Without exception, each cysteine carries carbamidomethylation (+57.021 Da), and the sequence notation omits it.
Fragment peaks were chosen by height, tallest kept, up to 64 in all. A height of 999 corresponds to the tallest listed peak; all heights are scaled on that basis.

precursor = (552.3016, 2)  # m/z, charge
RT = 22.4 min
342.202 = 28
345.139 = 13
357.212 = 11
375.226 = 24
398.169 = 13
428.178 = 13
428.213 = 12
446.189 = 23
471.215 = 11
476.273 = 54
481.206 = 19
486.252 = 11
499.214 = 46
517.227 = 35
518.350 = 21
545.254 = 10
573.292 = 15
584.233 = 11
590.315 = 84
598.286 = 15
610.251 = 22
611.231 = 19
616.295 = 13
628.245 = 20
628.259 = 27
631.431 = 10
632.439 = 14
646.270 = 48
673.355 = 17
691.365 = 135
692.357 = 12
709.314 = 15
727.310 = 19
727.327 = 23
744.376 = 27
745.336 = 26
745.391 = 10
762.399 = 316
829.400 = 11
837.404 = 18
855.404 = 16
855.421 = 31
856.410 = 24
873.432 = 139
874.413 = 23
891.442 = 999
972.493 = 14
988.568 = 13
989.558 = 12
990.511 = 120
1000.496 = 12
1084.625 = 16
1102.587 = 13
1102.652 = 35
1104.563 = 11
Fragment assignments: b3 at 342.202, internal-NTE at 345.139, y3-H2O at 357.212, y3 at 375.226, internal-TNTE at 446.189, y4 at 476.273, y5-NH3 at 573.292, y5 at 590.315, y6-H2O at 673.355, y6 at 691.365, y7 at 762.399, y8-H2O at 873.432, y8-NH3 at 874.413, y8 at 891.442, y9-H2O at 972.493, y9 at 990.511
Putative peptide: LVEATNTEVK
Confidence: 99%
Elemental formula: C47H82N12O18; Calculated mass: 1102.5870 Da; Error: +1.5 ppm; Backbone bonds with an ion: 7 of 9; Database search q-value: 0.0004

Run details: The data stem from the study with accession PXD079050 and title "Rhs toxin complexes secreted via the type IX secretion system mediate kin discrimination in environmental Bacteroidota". The sample was taken from Chryseobacterium nematophagum. Sample conditions: material: culture supernatant (secreted proteins); genotype: wild type; time: overnight culture; extract: TCA precipitation. Protease for the digest: trypsin. The instrument was timsTOF HT.